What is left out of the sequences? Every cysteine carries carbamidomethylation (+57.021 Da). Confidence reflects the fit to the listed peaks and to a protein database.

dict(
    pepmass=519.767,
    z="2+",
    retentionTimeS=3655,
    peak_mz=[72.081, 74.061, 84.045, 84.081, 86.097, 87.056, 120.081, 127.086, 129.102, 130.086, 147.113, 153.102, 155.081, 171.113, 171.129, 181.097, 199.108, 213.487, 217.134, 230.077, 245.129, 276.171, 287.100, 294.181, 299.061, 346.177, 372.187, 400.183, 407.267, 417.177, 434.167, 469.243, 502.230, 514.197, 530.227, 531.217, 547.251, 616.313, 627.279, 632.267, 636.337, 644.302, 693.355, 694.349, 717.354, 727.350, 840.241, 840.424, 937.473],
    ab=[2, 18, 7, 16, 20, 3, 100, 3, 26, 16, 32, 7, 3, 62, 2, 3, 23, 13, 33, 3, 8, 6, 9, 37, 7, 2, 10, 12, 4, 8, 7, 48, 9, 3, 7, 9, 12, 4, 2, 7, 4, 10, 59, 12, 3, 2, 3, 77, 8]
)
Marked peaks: 74.061 = a(1), 84.081 = imm K-NH3, 86.097 = imm L/I, 87.056 = imm N, 120.081 = imm F, 129.102 = y(1)-H2O, 130.086 = y(1)-NH3, 147.113 = y(1), 171.113 = a(2), 181.097 = b(2)-H2O, 199.108 = b(2), 217.134 = internal PF-CO, 230.077 = internal DN, 245.129 = internal PF, 276.171 = y(2)-H2O, 287.100 = internal GDN, 294.181 = y(2), 346.177 = b(3), 400.183 = internal GDNI, 407.267 = y(3), 417.177 = internal PFGD, 434.167 = internal FGDN, 469.243 = y(8)(2+), 531.217 = internal PFGDN, 632.267 = b(6), 636.337 = y(5), 644.302 = internal PFGDNI, 693.355 = y(6), 840.424 = y(7), 937.473 = y(8)
Candidates, best first:
- TPFGDNIFK | 0.99
Formula: C49H71N11O14 | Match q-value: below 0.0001 | Source protein: Salivary lipocalin (DPMN_165829, A0A9D4IX11) | Species: Dreissena polymorpha | Order not fixed by the main ion series: D5-N6

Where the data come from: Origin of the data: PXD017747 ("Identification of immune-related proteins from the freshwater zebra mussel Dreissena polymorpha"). Source species: Dreissena polymorpha. Proteins were cut into peptides with trypsin. Instrument for these spectra: Q Exactive HF.